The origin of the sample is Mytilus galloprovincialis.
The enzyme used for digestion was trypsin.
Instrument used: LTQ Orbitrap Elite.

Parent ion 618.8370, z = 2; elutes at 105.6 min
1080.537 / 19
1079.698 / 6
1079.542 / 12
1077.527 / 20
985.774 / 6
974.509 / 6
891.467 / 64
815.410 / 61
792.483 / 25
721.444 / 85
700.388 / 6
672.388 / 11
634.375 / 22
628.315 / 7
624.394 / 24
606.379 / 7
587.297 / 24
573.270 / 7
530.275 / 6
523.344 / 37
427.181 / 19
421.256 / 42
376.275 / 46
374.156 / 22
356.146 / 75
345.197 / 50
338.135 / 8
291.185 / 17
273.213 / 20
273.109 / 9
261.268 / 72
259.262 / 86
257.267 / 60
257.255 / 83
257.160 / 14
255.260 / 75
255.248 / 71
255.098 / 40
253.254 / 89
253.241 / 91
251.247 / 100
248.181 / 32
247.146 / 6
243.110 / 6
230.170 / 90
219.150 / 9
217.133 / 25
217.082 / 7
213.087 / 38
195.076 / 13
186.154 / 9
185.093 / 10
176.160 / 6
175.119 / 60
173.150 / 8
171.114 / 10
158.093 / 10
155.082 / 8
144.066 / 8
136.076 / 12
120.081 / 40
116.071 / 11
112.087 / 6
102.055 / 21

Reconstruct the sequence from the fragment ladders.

The precursor is at m/z 618.8370, its charge is 2+, and its neutral mass is 1235.659 Da.

y series (read from the C-terminus; start 19.018, water plus a proton):
y1 376.275: +357.257 = K(+229.16)
y2 523.344: +147.069 = F
y3 624.394: +101.050 = T
y4 721.444: +97.050 = P
y5 792.483: +71.039 = A
The last y ion falls 444.18 short of MH+, which corresponds to a stretch of undetermined residues

For the b series, read from the N-terminus and start from a proton (1.007):
b1 144.066: +143.059 = T with the terminal +42.01
b2 273.109: +129.043 = E
b3 374.156: +101.047 = T

Between the cleavages of b 374.156 and y 792.483, by the precursor mass: 71.04 = A

The peptide comes out as [Acetyl]-TETAAPTFK[TMT6plex], calculated mass 1235.660 Da.

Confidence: 99%
Identified fragments:
102.06	imm E
116.07	a1
120.08	imm F
144.07	b1
230.17	intact tag
255.10	b2-18
273.11	b2
356.15	b3-18
374.16	b3
376.28	y1
427.18	b4-18
523.34	y2
606.38	y3-18
624.39	y3
721.44	y4
792.48	y5